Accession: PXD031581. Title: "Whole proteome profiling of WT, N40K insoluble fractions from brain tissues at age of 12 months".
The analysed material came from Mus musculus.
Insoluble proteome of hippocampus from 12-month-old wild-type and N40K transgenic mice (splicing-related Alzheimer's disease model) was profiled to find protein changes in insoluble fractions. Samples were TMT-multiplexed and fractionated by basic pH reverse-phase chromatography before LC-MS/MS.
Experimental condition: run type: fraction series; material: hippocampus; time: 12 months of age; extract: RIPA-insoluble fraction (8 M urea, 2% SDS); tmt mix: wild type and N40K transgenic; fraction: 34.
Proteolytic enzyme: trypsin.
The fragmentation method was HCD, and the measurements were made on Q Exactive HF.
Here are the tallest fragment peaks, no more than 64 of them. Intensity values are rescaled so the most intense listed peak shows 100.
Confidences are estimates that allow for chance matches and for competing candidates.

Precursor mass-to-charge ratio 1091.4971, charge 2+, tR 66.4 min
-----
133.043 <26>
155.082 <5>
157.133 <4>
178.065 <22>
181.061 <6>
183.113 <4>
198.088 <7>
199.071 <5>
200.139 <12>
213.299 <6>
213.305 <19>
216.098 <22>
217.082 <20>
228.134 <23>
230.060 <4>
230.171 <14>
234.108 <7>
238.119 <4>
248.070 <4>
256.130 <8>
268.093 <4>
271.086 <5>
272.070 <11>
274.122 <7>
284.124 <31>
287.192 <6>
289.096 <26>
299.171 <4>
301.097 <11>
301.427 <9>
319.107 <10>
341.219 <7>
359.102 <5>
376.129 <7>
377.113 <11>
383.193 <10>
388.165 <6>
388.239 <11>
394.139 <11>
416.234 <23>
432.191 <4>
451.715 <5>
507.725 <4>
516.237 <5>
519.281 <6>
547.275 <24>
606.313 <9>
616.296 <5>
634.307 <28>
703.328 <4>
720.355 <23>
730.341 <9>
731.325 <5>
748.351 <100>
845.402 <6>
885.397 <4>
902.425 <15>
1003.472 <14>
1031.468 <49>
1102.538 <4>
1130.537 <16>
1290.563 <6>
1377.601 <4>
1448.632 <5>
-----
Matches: {"(tmt)-GEMSNPGEVC(cam)SALNLC(cam)QS": "99%"}
Mods: a TMT 6/10/11-plex tag on the N-terminus, carbamidomethylation on C10 and carbamidomethylation on C16 | Chemical formula: C84[13C]4H145N24[15N]O33S3 | Theoretical neutral mass: 2180.9703 Da | Explained intensity: 83% | Backbone bonds with an ion: 14 of 17 | Protein: Prosaposin (Psap, Q61207) | Position in protein: 123-140 | Protein's organism: Mus musculus | Measured neutral mass: 2180.980 Da | Specificity: one end was not made by the enzyme
Peak annotations:
- y2, 234.11
- y3, 394.14
- b1, 287.19
- b2, 416.23
- b3, 547.28
- b4, 634.31
- b5, 748.35
- b6, 845.40
- b7, 902.43
- b8, 1031.47
- b9, 1130.54
- b10, 1290.56
- b11, 1377.60
- b12, 1448.63
- y2-H2O, 216.10
- y2-NH3, 217.08
- y3-H2O, 376.13
- y3-NH3, 377.11
- b4-H2O, 616.30
- b5-H2O, 730.34
- b5-NH3, 731.33
- b7-NH3, 885.40
- a2, 388.24
- a3, 519.28
- a4, 606.31
- a5, 720.36
- a8, 1003.47
- a9, 1102.54
- int(PG), 155.08
- int(LN-CO), 200.14
- int(LN), 228.13
- int(C(cam)S-H2O), 230.06
- int(C(cam)S), 248.07
- int(LC(cam)), 274.12
- int(PGE), 284.12
- int(C(cam)Q), 289.10
- int(ALN), 299.17
- int(C(cam)SA-H2O), 301.10
- int(C(cam)SA), 319.11
- int(LNL), 341.22
- int(PGEV), 383.19
- int(NLC(cam)), 388.17
- int(C(cam)SAL), 432.19
- Imm-C(cam), 133.04
- intact tag, 230.17